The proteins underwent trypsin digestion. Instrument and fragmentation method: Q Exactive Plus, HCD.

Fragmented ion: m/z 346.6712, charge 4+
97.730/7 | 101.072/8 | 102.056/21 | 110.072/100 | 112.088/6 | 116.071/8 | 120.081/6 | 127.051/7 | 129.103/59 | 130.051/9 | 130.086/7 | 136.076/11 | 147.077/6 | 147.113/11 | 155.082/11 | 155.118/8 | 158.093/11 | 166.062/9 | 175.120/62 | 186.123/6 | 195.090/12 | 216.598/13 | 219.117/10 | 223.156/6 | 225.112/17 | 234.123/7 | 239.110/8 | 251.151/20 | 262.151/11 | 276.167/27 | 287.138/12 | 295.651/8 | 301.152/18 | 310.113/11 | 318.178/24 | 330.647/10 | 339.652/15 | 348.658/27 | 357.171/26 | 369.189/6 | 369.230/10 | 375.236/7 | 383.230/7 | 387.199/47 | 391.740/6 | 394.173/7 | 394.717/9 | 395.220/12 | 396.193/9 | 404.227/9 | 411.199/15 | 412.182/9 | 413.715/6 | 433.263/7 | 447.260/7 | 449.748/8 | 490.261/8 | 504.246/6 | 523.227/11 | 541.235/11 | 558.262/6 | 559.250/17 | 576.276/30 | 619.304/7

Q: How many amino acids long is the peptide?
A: A total of 12 residues.

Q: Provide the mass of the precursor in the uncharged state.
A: By the relation M = (m/z − 1.00728) × 4, M is 1382.656 Da.

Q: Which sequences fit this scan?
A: KGDQELHGDQTR
Confidence in the match: confident

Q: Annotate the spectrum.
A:
y1 175.120
y2 276.167
y3 404.227
y5 576.276
y6 2+ 357.171
y7 2+ 413.715
b2 186.123
b3 301.152
y1-NH3 158.093
y3-NH3 387.199
y5-NH3 559.250
y6-NH3 2+ 348.658
b4-H2O 411.199
b4-NH3 412.182
b7-NH3 2+ 396.193
int(HG) 195.090
int(LH-CO) 223.156
int(LH) 251.151
int(HGD) 310.113
imm Q 101.072
imm E 102.056
imm H 110.072
imm R-NH3 112.088

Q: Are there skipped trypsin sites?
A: The missed-cleavage count is 1, with no cut after K1.

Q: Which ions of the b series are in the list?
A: b2 and b3.

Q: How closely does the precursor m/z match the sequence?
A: Calculated m/z 346.6707 implies an error of +1.3 ppm.